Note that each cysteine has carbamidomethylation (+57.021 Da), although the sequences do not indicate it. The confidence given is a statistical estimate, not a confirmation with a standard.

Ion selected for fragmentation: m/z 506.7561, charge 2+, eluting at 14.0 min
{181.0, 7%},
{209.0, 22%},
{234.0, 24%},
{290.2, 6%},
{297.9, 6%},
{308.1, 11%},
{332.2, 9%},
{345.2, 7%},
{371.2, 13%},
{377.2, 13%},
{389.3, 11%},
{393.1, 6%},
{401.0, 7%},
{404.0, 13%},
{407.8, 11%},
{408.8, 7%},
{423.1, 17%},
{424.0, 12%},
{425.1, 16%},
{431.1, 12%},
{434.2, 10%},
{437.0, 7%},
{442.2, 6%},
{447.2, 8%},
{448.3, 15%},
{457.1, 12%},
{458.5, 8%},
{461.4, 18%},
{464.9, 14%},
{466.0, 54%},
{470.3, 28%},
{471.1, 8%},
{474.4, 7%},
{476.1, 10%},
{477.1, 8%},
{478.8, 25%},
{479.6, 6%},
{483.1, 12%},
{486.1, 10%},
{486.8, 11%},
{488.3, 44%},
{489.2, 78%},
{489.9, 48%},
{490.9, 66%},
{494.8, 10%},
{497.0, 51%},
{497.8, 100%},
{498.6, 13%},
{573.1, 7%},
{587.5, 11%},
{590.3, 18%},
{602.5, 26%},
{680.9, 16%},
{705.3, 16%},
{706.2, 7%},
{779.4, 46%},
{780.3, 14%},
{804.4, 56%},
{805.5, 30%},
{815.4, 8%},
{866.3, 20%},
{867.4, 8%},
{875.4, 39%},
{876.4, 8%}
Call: HAVDLNESK 99%
Modifications: none | Molecular formula: C42H69N13O16 | Theoretical neutral mass: 1011.4985 Da | Bonds covered: 6 of 8 | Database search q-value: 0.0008 | Order not shown by the fragments: L5-E7
Fragment assignments:
181.0 a(2)
209.0 b(2)
234.0 y(2)
290.2 b(3)-H2O
308.1 b(3)
345.2 y(3)-H2O
423.1 b(4)
497.8 prec-H2O 2+
590.3 y(5)
705.3 y(6)
706.2 y(6) isotope
779.4 b(7)
780.3 b(7) isotope
804.4 y(7)
805.5 y(7) isotope
866.3 b(8)
867.4 b(8) isotope
875.4 y(8)
876.4 y(8) isotope

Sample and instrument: Digestion enzyme: trypsin. Acquired with CID fragmentation. Fragment masses are of low resolution, good to about 0.5 m/z.